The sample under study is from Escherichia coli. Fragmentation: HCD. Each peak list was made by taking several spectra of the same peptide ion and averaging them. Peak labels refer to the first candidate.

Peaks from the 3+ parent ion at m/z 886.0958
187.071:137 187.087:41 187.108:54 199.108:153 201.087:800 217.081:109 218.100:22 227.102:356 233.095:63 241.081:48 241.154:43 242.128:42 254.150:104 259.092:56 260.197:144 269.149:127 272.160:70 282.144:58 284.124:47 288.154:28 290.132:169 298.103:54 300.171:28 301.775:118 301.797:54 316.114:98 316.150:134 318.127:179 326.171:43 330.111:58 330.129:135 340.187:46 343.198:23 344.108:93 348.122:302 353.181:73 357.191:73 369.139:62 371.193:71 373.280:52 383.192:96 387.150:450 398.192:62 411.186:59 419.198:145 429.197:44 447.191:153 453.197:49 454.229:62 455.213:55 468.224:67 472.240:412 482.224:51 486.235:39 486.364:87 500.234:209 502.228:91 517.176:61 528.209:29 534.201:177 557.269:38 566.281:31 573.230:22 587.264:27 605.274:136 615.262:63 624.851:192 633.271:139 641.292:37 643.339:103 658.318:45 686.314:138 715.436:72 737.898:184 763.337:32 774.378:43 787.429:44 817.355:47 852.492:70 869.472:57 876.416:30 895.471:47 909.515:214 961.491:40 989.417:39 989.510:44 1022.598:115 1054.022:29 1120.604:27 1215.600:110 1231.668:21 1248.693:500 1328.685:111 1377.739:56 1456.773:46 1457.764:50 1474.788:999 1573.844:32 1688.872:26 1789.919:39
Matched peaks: y2 +IK (260.197); y3 +L (373.280); y4 +L (486.364); y6 +ND (715.436); y7 +H (852.492); y8 +G (909.515); y9 +L (1022.598); y11 +PE (1248.693); y11 2+ (624.851); b2 +AE (201.087); b3 +E (330.129); b4 +G (387.150); b5 +I (500.234); b6 +W (686.314); b7 +M (817.355); y11-NH3 (1231.668); b4-H2O (369.139); b5-H2O (482.224); a5 (472.240); a6 (658.318); internal-EEG-H2O (298.103); internal-EEG (316.114); internal-VPE (326.171); internal-PEL (340.187); internal-GIW (357.191); internal-EEGI (429.197); internal-EGIW (486.235)
Top hit: AEEGIWMT[+79.9663]DVPVPELGHNDLLIK, 99%
Formula: C116H183N28O39PS; Explained intensity: 39%; From protein: L-threonine 3-dehydrogenase (tdh, P07913); Protein's organism: Escherichia coli; Order taken from the database: A1-E2, T8-V12, P13-E14, N18-D19, I22-K23